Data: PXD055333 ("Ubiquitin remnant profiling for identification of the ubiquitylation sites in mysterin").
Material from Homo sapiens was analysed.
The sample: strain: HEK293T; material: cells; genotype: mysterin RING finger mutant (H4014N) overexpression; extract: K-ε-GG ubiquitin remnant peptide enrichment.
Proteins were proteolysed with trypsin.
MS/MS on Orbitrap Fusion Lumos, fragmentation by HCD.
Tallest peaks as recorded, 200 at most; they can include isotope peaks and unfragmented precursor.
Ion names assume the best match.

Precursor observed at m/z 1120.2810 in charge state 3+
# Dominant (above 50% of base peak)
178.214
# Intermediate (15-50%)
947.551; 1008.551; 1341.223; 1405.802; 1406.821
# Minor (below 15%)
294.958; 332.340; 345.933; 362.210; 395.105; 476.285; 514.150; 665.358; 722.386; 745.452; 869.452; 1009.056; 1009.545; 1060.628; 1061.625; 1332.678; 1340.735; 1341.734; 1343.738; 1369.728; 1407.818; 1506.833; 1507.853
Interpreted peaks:
- y4, 476.285
- y7 +GVL, 745.452
- y9 +TT, 947.551
- y10 +L, 1060.628
- y13 +PTF, 1405.802
- y14 +T, 1506.833
- y19(2+), 1008.551
- y24(2+), 1340.735
- b3 +VVY, 362.210
- b11, 1343.738
- internal PPVK[GG]E, 665.358
- y19(2+) isotope, 1009.056
- y10 isotope, 1061.625
Peptide: VVYIFGPPVK[GG]EPPTDVTPTFLTTGVLSTLR - 90%
Modifications: a diglycine remnant of ubiquitin on K10
Elemental formula: C157H248N36O45
Monoisotopic mass: 3357.8224 Da
Precursor error: -0.4 ppm
Bond coverage: 9 of 29
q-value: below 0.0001
Observed mass: 3357.821 Da